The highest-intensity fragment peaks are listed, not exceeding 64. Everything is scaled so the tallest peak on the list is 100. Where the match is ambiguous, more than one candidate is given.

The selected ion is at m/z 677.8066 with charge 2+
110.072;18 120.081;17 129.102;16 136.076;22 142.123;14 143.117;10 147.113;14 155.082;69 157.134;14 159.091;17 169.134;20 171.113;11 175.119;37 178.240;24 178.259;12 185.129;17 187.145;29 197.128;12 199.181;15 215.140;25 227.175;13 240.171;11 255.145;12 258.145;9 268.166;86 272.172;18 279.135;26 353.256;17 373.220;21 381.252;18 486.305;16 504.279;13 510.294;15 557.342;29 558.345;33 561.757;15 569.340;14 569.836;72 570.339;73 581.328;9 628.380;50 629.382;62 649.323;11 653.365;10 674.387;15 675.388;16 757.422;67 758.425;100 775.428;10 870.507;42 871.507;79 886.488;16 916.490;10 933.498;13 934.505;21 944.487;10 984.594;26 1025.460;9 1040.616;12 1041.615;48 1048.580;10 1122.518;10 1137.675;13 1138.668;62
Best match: MTPDDMFAAVEK (low)
Neutral mass: 1353.599 Da
Assigned peaks: 120.081: imm. F, 129.102: y1-H2O, 147.113: y1, 258.145: y2-H2O, 561.757: y10++, 1025.460: y9, 1122.518: y10

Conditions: Species of origin: Moorella thermoacetica ATCC 39073. Conditions of this sample: strain: ATCC 39073. Peptides were generated by digestion with trypsin. The fragmentation method was HCD, and the measurements were made on Orbitrap Fusion Lumos.